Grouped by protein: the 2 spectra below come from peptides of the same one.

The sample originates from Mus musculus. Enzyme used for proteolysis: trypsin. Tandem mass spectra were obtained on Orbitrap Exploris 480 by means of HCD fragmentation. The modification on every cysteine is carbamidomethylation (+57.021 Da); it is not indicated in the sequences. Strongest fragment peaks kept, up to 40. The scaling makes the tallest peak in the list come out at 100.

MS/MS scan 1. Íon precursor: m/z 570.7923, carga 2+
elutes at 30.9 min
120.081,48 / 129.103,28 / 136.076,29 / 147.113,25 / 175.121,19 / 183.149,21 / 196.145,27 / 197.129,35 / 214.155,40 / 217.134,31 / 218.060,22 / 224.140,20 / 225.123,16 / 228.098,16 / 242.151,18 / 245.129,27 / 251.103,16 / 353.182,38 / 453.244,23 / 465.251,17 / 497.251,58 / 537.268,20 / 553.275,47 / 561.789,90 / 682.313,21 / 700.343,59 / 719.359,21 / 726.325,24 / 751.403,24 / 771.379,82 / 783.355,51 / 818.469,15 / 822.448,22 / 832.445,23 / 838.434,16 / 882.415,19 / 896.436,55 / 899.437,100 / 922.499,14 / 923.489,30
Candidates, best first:
* QLQAFNTYR | 99%
Identified fragments: {"120.081": "imm(F)", "136.076": "imm(Y)", "175.121": "y1+", "214.155": "a2+", "224.140": "b2-H2O+", "225.123": "b2-NH3+", "242.151": "b2+", "353.182": "b3-NH3+", "553.275": "y4+", "561.789": "prec-H2O++", "700.343": "y5+", "771.379": "y6+", "882.415": "y7-NH3+", "899.437": "y7+"}

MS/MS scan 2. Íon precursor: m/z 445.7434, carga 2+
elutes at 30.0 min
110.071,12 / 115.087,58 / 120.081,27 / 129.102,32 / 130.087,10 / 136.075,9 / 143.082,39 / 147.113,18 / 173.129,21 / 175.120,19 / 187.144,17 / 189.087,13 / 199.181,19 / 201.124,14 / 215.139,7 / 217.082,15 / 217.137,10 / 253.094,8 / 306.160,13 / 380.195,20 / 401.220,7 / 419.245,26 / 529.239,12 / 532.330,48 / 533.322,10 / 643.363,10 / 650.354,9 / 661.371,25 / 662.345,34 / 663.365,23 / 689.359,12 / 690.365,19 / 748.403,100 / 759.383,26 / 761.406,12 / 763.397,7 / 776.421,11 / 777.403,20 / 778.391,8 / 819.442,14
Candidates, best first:
* AASELLMR | 99%
Identified fragments: {"115.087": "a2+", "143.082": "b2+", "175.120": "y1+", "189.087": "internal-SE-CO", "217.082": "internal-SE", "306.160": "y2+", "401.220": "y7-H2O++", "419.245": "y3+", "532.330": "y4+", "643.363": "y5-H2O+", "661.371": "y5+", "748.403": "y6+", "819.442": "y7+"}

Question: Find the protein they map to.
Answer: Spectrin beta chain, non-erythrocytic 1 (Sptbn1, Q62261).